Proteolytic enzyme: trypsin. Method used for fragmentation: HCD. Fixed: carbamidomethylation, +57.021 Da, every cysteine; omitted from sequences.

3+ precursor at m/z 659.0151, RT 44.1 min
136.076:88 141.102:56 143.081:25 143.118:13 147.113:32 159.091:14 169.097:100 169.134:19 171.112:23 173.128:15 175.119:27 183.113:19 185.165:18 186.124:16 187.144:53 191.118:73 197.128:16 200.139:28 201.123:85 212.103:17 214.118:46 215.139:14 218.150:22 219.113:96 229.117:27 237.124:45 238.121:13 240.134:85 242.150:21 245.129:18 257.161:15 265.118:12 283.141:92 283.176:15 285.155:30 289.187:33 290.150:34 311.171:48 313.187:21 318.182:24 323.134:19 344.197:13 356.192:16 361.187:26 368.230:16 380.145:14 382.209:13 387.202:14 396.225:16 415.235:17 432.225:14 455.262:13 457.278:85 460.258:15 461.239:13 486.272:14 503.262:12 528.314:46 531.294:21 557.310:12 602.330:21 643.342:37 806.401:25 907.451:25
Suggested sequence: FAVAAAAAPANITYDAPAAAK
P(correct): 0.99
Mods: none; Chemical formula: C90H139N23O27; Monoisotopic mass: 1974.0211 Da; Error: +1.2 ppm; Matched intensity: 57%; Backbone bonds with an ion: 13 of 20; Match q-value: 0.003; Neutral mass: 1974.023 Da; Stretches of unproven order: F1-A2, A8-I12, P17-A18
Annotated peaks:
immonium Y	136.076
y1+	147.113
a2+	191.118
y2-H2O+	200.139
y2-NH3+	201.123
internal AAA	214.118
y2+	218.150
b2+	219.113
internal AAP	240.134
internal AVA	242.150
internal PAN	283.141
internal AAAA	285.155
y3+	289.187
internal AAAP	311.171
internal AVAA	313.187
b3+	318.182
internal TYD	380.145
internal PANI	396.225
y5+	457.278
b5+	460.258
y6+	528.314
b6+	531.294
b7+	602.330
y7+	643.342
y8+	806.401
y9+	907.451